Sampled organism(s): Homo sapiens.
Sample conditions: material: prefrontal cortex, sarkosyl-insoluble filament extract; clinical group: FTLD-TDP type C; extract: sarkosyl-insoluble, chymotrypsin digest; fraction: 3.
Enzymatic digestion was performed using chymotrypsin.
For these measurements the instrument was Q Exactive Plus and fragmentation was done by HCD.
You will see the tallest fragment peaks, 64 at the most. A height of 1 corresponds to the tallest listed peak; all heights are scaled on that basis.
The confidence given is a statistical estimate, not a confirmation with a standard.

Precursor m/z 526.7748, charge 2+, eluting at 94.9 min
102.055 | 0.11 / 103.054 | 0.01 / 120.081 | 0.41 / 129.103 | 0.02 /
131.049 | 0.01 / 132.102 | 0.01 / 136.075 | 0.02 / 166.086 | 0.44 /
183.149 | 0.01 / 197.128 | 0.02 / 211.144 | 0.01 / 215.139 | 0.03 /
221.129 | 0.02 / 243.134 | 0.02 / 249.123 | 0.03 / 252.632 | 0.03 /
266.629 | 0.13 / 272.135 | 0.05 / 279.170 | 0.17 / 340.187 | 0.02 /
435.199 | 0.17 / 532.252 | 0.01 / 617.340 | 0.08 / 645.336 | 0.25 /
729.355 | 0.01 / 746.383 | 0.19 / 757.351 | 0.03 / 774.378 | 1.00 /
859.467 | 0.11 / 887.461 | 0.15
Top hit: RDYPLELF
Confidence: 0.99
Modifications: none
Elemental formula: C50H73N11O14
Precursor mass error: +1.1 ppm
Bonds covered: 6 of 7
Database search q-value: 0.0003
From protein: 2-oxoisovalerate dehydrogenase subunit alpha, mitochondrial (BCKDHA, P12694)
Taxon: Homo sapiens
Measured neutral mass: 1051.535 Da
Peak identities:
| m/z | ion |
|---|---|
| 102.055 | immonium E |
| 120.081 | immonium F |
| 136.075 | immonium Y |
| 166.086 | y1 |
| 183.149 | int PL-28 |
| 211.144 | int PL |
| 215.139 | int LE-28 |
| 243.134 | int LE |
| 266.629 | b4(2+) |
| 272.135 | b2 |
| 279.170 | y2 |
| 340.187 | int PLE |
| 435.199 | b3 |
| 532.252 | b4 |
| 617.340 | a5 |
| 645.336 | b5 |
| 746.383 | a6 |
| 757.351 | b6-17 |
| 774.378 | b6 |
| 859.467 | a7 |
| 887.461 | b7 |